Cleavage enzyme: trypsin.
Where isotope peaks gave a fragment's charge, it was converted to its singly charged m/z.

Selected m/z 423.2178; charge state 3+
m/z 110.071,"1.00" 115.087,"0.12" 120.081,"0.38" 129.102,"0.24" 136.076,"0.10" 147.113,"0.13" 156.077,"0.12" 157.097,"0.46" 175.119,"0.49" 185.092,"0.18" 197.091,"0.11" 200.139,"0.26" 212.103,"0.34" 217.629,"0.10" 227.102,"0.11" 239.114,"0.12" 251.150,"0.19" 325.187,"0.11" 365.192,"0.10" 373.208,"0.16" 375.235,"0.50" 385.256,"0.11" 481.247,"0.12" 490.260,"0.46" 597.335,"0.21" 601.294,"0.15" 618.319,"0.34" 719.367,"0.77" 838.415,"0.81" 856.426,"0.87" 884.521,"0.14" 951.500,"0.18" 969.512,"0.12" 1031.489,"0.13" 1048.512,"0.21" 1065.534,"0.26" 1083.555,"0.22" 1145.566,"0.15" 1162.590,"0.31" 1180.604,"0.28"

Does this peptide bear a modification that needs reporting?
Negative.

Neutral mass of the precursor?
Subtract 1.00728 from the m/z and multiply the result by 3: 1266.632 Da.

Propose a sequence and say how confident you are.
SPNLHTQDSLR [99%]

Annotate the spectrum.
175.119,y1
375.235,y3
490.260,y4
618.319,y5
719.367,y6
856.426,y7
969.512,y8
1083.555,y9
1180.604,y10
185.092,b2
601.294,y5-NH3
838.415,y7-H2O
951.500,y8-H2O
1065.534,y9-H2O
1162.590,y10-H2O
157.097,a2
212.103,int PN
239.114,int HT
251.150,int LH
325.187,int PNL
365.192,int NLH
110.071,Imm-H

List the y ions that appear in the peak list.
y1, y3, y4, y5, y6, y7, y8, y9 and y10.